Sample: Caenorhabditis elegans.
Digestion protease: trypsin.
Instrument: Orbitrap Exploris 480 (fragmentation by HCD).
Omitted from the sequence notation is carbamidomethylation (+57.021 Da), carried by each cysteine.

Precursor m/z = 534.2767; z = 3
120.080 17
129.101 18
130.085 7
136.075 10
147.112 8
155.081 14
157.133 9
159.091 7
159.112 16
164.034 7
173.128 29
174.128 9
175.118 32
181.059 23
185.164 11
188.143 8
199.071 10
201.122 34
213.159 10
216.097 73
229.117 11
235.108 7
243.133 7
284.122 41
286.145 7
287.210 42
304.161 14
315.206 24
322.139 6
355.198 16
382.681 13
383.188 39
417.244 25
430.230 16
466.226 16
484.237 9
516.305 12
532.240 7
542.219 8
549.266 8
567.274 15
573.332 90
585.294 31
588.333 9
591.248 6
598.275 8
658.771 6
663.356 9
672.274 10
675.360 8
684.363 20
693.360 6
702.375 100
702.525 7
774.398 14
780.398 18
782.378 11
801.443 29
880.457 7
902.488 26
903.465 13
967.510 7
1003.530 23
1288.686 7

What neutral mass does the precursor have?
Computed: 1599.808 Da. Method: (m/z − 1.00728) × 3.

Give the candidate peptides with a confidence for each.
#1 SQPGEVTTVEGVLER, 99%

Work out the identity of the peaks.
internal-PG at 155.081, internal-VT-CO at 173.128, y1 at 175.118, internal-VL-CO at 185.164, b2-NH3 at 199.071, internal-VT at 201.122, internal-VL at 213.159, b2 at 216.097, internal-EV at 229.117, internal-LE at 243.133, internal-PGE at 284.122, y2-H2O at 286.145, y2 at 304.161, internal-PGEV at 383.188, y3 at 417.244, y12+++ at 430.230, internal-PGEVT at 484.237, y4 at 516.305, y5 at 573.332, b6 at 598.275, y6-H2O at 684.363, y13++ at 693.360, y6 at 702.375, y7 at 801.443, y8 at 902.488, y9 at 1003.530